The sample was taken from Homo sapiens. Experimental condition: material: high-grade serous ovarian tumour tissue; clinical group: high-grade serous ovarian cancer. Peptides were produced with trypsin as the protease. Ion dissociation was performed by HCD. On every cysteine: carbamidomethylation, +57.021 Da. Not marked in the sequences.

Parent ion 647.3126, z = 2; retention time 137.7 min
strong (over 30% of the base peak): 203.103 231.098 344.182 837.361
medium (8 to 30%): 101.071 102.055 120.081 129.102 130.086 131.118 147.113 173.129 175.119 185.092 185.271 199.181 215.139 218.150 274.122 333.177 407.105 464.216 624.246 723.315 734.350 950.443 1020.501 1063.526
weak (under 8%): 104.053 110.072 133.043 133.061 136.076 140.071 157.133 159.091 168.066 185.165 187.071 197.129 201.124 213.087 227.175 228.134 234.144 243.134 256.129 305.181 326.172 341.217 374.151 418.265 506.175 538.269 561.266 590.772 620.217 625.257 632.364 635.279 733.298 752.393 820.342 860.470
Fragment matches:
102.055	immonium E
104.053	immonium M
129.102	y1-H2O
130.086	y1-NH3
133.043	immonium C(cam)
147.113	y1
187.071	int. N[Deamidated]A
199.181	int. LL-CO
201.124	y2-NH3
203.103	a2
213.087	b2-H2O
215.139	int. EL-CO
218.150	y2
227.175	int. LL
228.134	int. LN
231.098	b2
243.134	int. EL
326.172	b3-H2O
333.177	y3
341.217	int. LLN
344.182	b3
374.151	int. NVC
407.105	int. CMN[Deamidated]
464.216	y4
506.175	int. VCMN[Deamidated]
624.246	y5
723.315	y6
837.361	y7
950.443	y8
1063.526	y9
First choice: TELLNVCMN[Deamidated]AK, 99%
Theoretical neutral mass: 1292.6105 Da; Mass error: +0.1 ppm; Share of listed intensity explained: 69%; Cleavages seen: 9 of 10; Protein: Folate receptor alpha (FOLR1, P15328); Residues: 31-41; Precursor neutral mass: 1292.611 Da; Order not shown by the fragments: T1-E2